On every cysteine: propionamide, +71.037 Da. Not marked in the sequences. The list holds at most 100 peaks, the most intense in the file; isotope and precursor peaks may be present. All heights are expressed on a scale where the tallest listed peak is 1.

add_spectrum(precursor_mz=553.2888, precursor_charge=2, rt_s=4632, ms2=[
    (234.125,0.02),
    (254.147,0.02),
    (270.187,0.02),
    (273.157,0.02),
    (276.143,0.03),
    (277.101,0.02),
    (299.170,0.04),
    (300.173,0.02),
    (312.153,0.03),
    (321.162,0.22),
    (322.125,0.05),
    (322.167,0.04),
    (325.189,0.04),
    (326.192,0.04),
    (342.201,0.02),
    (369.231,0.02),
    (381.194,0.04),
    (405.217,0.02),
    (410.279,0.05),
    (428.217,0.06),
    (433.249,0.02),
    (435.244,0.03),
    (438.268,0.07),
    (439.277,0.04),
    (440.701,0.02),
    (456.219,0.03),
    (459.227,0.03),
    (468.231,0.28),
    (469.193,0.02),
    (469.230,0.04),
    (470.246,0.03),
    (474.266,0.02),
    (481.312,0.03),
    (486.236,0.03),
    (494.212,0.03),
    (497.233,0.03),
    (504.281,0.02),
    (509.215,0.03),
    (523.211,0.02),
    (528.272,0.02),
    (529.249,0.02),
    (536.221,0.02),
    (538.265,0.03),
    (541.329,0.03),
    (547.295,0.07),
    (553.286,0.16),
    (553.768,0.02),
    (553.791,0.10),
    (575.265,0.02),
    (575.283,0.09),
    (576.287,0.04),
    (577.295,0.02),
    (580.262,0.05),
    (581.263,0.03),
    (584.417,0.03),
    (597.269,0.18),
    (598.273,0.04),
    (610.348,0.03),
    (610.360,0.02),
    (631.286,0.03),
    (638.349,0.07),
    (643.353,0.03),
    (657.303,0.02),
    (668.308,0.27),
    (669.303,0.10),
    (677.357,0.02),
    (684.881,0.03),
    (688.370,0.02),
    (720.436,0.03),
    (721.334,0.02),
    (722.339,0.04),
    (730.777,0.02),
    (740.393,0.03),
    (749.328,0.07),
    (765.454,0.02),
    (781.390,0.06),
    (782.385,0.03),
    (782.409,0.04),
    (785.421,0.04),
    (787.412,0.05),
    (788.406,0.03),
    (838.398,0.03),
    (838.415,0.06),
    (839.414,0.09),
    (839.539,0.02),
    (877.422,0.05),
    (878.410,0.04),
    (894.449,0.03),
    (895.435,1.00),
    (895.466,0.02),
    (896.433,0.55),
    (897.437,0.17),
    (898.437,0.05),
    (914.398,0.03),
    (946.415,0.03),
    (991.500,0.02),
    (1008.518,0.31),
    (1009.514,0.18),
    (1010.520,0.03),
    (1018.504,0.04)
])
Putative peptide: PIGGLAEFCK
Est. probability: 99%
Mods: only the fixed ones | Elemental formula: C50H80N12O14S | Theoretical neutral mass: 1104.5638 Da | Explained intensity: 65% | Backbone bonds with an ion: 8 of 9 | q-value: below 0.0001 | Observed mass: 1104.563 Da | Stretches of unproven order: C9-K10
Interpreted peaks:
895.435  y8
896.433  y8 13C
1008.518  y9
468.231  y3
668.308  y5
321.162  y2
597.269  y4
1009.514  y9 13C
897.437  y8 13C2
553.286  prec 2+
553.791  prec 2+ 13C
438.268  b5
638.349  b7
781.390  y6
838.415  y7
322.125  int(FC)
898.437  y8 13C3
410.279  a5
877.422  y8-H2O
598.273  y4 13C
785.421  b8
878.410  y8-NH3
322.167  y2 13C
325.189  b4
299.170  int(GGLA)
469.230  y3 13C
1010.520  y9 13C2
610.360  a7
991.500  y9-NH3

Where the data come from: The sample originates from Homo sapiens. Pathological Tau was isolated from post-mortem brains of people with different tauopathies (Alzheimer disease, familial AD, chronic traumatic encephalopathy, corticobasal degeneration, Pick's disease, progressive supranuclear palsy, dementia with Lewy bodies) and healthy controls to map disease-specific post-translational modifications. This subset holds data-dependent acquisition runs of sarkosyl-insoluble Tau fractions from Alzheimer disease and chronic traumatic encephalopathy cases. Recorded for this sample: material: cerebral cortex; clinical group: chronic traumatic encephalopathy; extract: sarkosyl-insoluble fraction. For digestion, trypsin was used. The spectra were recorded on timsTOF Pro.